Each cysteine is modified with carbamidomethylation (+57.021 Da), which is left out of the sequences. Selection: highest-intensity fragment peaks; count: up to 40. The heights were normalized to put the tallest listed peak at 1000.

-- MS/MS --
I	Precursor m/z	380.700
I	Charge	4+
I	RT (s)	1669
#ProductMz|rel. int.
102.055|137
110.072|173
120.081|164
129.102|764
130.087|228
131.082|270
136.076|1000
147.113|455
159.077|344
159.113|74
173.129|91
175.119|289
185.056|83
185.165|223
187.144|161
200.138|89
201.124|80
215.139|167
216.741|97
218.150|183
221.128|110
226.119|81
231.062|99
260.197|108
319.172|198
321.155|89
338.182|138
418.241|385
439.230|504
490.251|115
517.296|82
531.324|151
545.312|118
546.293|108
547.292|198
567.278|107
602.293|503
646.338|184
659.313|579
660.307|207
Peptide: AKDQGKPEVGEYAK
Estimated probability: 90%
Other candidates: -
PTMs: none; Calculated monoisotopic mass: 1518.7678 Da; Intensity explained: 33%; Bond coverage: 4 of 13; Measured neutral mass: 1518.771 Da
Interpreted peaks: 147.113 -> y1, 218.150 -> y2, 567.278 -> y5, 200.138 -> b2, 129.102 -> y1-18, 130.087 -> y1-17, 201.124 -> y2-17, 102.055 -> imm E, 136.076 -> imm Y

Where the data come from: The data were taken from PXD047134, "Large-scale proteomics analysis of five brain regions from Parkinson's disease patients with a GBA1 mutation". This sample is of Homo sapiens origin. The digesting enzyme was trypsin. Instrument: Q Exactive HF; fragmentation: HCD.